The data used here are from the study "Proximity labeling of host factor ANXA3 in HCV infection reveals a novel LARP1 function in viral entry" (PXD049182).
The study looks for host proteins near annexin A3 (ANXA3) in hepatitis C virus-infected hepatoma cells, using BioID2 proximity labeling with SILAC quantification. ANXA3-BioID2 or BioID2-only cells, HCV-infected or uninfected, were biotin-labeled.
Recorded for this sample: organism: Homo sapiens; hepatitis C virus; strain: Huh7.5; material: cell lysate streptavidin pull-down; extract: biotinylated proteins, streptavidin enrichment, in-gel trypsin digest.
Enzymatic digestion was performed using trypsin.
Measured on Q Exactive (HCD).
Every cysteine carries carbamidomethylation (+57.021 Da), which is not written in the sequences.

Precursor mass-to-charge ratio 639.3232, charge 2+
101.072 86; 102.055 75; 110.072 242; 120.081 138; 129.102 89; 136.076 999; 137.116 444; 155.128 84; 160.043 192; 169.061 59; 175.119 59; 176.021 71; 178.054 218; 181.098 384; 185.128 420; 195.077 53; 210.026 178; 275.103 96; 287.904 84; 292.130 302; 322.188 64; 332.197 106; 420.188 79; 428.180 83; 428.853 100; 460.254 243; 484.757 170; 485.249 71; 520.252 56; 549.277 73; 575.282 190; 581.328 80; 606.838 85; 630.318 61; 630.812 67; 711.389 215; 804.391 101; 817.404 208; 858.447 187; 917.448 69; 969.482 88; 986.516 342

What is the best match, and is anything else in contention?
YQQFK(+8.01)DFQR(+10.01) (secure)

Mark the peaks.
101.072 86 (Imm-Q); 102.055 75 (unknown); 110.072 242 (unknown); 120.081 138 (Imm-F); 129.102 89 (unknown); 136.076 999 (Imm-Y); 137.116 444 (unknown); 155.128 84 (unknown); 160.043 192 (unknown); 169.061 59 (unknown); 175.119 59 (unknown); 176.021 71 (unknown); 178.054 218 (unknown); 181.098 384 (unknown); 185.128 420 (y(1)); 195.077 53 (unknown); 210.026 178 (unknown); 275.103 96 (b(2)-NH3); 287.904 84 (unknown); 292.130 302 (b(2)); 322.188 64 (unknown); 332.197 106 (unknown); 420.188 79 (b(3)); 428.180 83 (unknown); 428.853 100 (unknown); 460.254 243 (y(3)); 484.757 170 (y(7)-H2O 2+); 485.249 71 (y(7)-NH3 2+); 520.252 56 (unknown); 549.277 73 (y(8)-NH3 2+); 575.282 190 (y(4)); 581.328 80 (unknown); 606.838 85 (unknown); 630.318 61 (p-H2O 2+); 630.812 67 (p-NH3 2+); 711.389 215 (y(5)); 804.391 101 (unknown); 817.404 208 (unknown); 858.447 187 (unknown); 917.448 69 (unknown); 969.482 88 (y(7)-NH3); 986.516 342 (y(7))

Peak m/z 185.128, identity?
m/z 185.128 is identified as y(1), representing the last residue (R), charge 1+.